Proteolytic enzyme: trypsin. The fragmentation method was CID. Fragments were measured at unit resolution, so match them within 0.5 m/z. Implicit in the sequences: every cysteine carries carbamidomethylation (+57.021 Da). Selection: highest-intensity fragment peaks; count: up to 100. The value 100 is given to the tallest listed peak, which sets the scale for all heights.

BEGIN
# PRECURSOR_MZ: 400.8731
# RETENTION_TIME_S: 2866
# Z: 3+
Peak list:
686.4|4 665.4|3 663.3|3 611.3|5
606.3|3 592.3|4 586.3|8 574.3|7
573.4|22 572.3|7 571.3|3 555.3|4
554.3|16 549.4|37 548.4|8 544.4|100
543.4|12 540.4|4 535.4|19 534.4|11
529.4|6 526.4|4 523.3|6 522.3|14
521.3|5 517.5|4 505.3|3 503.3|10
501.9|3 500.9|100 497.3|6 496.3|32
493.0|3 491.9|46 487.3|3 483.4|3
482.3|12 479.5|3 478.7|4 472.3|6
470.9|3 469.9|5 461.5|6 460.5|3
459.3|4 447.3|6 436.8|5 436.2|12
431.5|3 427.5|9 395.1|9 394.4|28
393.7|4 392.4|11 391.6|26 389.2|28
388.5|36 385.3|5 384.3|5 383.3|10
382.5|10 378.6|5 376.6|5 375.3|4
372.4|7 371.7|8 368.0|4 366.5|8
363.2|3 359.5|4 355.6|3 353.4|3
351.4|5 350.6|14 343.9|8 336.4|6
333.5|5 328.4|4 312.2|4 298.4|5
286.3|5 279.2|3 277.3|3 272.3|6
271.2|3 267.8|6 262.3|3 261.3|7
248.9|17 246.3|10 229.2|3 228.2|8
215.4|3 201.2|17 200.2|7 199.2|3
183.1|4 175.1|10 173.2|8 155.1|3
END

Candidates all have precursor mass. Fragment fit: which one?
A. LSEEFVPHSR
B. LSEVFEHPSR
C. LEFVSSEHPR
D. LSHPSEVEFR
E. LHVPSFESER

Select A (LSEEFVPHSR). The matched b and y ions number 14 for A, 10 for B, 5 for C, 8 for D and 7 for E.

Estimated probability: 0.99
Interpreted peaks: y1 175.1 | y4 496.3 | y4 2+ 248.9 | y6 2+ 371.7 | y7 2+ 436.2 | y8 2+ 500.9 | y9 2+ 544.4 | b2 201.2 | b4 459.3 | b5 606.3 | y8-H2O 2+ 491.9 | y9-H2O 2+ 535.4 | parent-H2O 3+ 395.1 | y4 13C 497.3